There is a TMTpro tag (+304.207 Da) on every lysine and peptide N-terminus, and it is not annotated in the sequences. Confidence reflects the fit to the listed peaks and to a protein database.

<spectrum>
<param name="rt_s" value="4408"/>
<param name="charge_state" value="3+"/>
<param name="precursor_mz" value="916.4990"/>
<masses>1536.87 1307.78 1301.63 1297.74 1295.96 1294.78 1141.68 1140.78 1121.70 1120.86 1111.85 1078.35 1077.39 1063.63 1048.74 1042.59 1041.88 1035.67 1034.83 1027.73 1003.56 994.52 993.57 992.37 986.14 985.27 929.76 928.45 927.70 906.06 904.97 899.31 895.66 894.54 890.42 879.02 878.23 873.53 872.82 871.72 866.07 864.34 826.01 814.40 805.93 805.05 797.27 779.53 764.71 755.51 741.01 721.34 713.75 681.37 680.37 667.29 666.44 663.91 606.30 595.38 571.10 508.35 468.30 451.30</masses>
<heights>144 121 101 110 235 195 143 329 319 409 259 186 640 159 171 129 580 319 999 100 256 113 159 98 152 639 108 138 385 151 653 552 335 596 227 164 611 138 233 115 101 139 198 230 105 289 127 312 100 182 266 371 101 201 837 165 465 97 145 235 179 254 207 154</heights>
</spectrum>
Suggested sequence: YPDPLIHANDSVQVDIASGK (99%)
Modified residues: only the fixed ones
Elemental formula: C110[13C]14H197N27[15N]4O38
Calculated mass: 2746.4787 Da
Bonds covered: 16 of 19
Protein: Small ribosomal subunit protein eS4 (RpS4, P41042)
Residues: 149-168
Organism: Drosophila melanogaster
Measured neutral mass: 2746.475 Da
Residues the ladder does not order: P2-D3, P4-L5, N9-D10
Explained peaks: y1 = 451.30; y2 = 508.35; y3 = 595.38; y4 = 666.44; y5 = 779.53; y6 = 894.54; y7 = 993.57; y8 = 1121.70; y10 = 1307.78; y12 = 1536.87; y15^2+ = 929.76; y17^2+ = 1034.83; y19^2+ = 1140.78; b1 = 468.30; b3 = 680.37; b5 = 890.42; b6 = 1003.56; b7^2+ = 571.10; b8^2+ = 606.30; b10^2+ = 721.34; b11^2+ = 764.71; b12^2+ = 814.40; b13^2+ = 878.23; b14^2+ = 927.70; b15^2+ = 985.27; b16^2+ = 1041.88; b17^2+ = 1077.39; b18^2+ = 1120.86; b11-H2O^2+ = 755.51; a9 = 1297.74; y4 isotope = 667.29; b3 isotope = 681.37; y6 isotope = 895.66; y7 isotope = 994.52

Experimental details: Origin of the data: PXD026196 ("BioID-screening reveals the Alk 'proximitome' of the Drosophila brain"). Source organism: Drosophila melanogaster. Proteins were subjected to digestion with trypsin. The fragmentation method was CID, and the measurements were made on Orbitrap Fusion Lumos. Fragment m/z values are accurate only to about 0.5.